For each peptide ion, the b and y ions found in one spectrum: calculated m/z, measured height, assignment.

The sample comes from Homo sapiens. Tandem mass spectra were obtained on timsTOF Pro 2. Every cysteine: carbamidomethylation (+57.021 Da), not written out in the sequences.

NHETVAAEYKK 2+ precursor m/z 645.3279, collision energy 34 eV
381.152 / 0.27 = b3
438.271 / 1.00 = y3
723.342 / 0.97 = b7
808.456 / 0.62 = y7
909.504 / 0.73 = y8

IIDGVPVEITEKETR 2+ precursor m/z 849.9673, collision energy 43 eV
276.167 / 0.13 = y2
342.202 / 0.44 = b3
399.224 / 0.71 = b4
498.292 / 0.63 = b5
533.304 / 0.17 = y4
763.394 / 0.84 = y6
823.456 / 0.13 = b8
876.479 / 0.29 = y7
1005.521 / 0.16 = y8
1104.589 / 0.51 = y9
1201.642 / 1.00 = y10
1472.759 / 0.15 = y13

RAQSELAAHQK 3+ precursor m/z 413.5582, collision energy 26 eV
222.122 / 0.16 = b4(2+)
277.656 / 0.44 = y5(2+)
334.198 / 0.56 = y6(2+)
356.204 / 1.00 = b3
412.230 / 0.77 = y3
443.236 / 0.48 = b4
483.267 / 0.36 = y4
554.305 / 0.55 = y5
572.279 / 0.91 = b5
667.389 / 0.19 = y6
685.363 / 0.66 = b6
756.400 / 0.22 = b7
827.437 / 0.09 = b8

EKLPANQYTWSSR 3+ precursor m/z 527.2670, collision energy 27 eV
349.183 / 0.35 = y3
371.229 / 1.00 = b3
523.269 / 0.33 = b9(2+)
535.262 / 0.77 = y4
539.319 / 0.64 = b5
605.286 / 0.36 = y10(2+)
636.310 / 0.78 = y5
653.362 / 0.80 = b6
725.875 / 0.78 = y12(2+)
781.420 / 0.77 = b7
799.373 / 0.39 = y6
927.432 / 0.16 = y7
1041.475 / 0.32 = y8
1112.512 / 0.14 = y9

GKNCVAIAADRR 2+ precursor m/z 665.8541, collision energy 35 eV
331.220 / 1.00 = y2
446.247 / 0.65 = y3
460.197 / 0.29 = b4
517.284 / 0.30 = y4
559.266 / 0.39 = b5
588.321 / 0.30 = y5
630.303 / 0.11 = b6
701.405 / 0.10 = y6
743.387 / 0.52 = b7
772.442 / 0.23 = y7
871.511 / 0.11 = y8
1000.488 / 0.40 = b10
1145.584 / 0.11 = y10
1156.589 / 0.56 = b11

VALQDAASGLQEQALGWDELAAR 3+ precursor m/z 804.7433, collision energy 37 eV
246.156 / 0.30 = y2
284.197 / 0.50 = b3
317.193 / 0.39 = y3
430.277 / 0.20 = y4
515.769 / 0.58 = y9(2+)
527.282 / 0.10 = b5
559.320 / 1.00 = y5
598.320 / 0.24 = b6
615.317 / 0.11 = y11(2+)
669.357 / 0.12 = b7
674.347 / 0.37 = y6
756.389 / 0.33 = b8
800.410 / 0.10 = y14(2+)
813.410 / 0.45 = b9
860.426 / 0.60 = y7
917.448 / 0.69 = y8
926.494 / 0.24 = b10
1030.532 / 0.21 = y9
1054.553 / 0.38 = b11
1101.569 / 0.22 = y10
1183.595 / 0.26 = b12
1229.627 / 0.36 = y11
1311.654 / 0.09 = b13
1358.670 / 0.58 = y12
1382.691 / 0.10 = b14
1486.729 / 0.10 = y13

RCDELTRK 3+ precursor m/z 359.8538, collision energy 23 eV
404.262 / 0.34 = y3
432.166 / 1.00 = b3
517.346 / 0.20 = y4
561.209 / 0.32 = b4
775.340 / 0.06 = b6

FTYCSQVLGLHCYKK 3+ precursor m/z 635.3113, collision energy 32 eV
249.123 / 0.60 = b2
438.271 / 0.64 = y3
453.237 / 0.64 = y7(2+)
509.779 / 0.62 = y8(2+)
598.302 / 1.00 = y4
623.342 / 0.11 = y10(2+)
666.858 / 0.73 = y11(2+)
735.361 / 0.32 = y5
746.874 / 0.23 = y12(2+)
815.363 / 0.60 = b13(2+)
828.405 / 0.45 = y13(2+)
848.445 / 0.14 = y6
878.929 / 0.70 = y14(2+)
905.466 / 0.11 = y7
999.460 / 0.46 = b8
1018.550 / 0.36 = y8
1056.482 / 0.13 = b9
1117.619 / 0.65 = y9
1332.709 / 0.57 = y11

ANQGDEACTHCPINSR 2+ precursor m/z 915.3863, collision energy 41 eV
314.146 / 0.98 = b3
486.194 / 0.22 = b5
586.331 / 1.00 = y5
746.361 / 0.96 = y6
846.305 / 0.43 = b8
883.420 / 0.65 = y7
984.468 / 0.20 = y8
1244.442 / 0.45 = b11
1344.578 / 0.31 = y11